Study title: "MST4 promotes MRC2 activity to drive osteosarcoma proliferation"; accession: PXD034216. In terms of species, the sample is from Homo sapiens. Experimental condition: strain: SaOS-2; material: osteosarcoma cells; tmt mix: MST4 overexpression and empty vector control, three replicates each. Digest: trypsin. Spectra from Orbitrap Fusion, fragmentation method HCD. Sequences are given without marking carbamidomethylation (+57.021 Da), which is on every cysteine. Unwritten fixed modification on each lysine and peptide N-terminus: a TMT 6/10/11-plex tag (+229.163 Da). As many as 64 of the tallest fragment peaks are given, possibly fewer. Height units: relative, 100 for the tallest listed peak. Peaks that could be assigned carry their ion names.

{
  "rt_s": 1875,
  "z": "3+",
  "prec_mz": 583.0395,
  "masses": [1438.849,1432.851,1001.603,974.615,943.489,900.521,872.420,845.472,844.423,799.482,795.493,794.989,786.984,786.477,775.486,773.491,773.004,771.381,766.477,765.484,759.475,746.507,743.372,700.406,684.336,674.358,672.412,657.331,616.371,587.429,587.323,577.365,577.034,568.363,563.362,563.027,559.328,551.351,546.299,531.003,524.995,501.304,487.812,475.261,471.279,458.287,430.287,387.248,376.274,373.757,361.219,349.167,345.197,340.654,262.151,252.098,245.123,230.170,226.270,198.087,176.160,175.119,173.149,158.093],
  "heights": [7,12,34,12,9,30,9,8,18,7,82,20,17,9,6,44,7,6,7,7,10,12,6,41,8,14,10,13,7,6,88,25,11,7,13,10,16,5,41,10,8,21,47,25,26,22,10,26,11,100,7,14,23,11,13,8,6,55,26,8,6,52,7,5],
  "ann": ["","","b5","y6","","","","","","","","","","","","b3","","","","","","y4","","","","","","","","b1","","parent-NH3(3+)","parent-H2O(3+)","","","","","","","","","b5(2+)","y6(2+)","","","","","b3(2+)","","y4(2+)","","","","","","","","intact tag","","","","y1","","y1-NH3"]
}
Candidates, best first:
* KADIDLTKR (95%)
PTMs: only the fixed ones
Explained intensity: 36%
Cleavages seen: 4 of 8
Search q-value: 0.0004
Protein: Small ribosomal subunit protein uS13 (RPS18, P62269)
Location: 47-55
Species: Homo sapiens
Precursor neutral mass: 1746.097 Da
Stretches of unproven order: A2-D3, I4-D5, L6-K8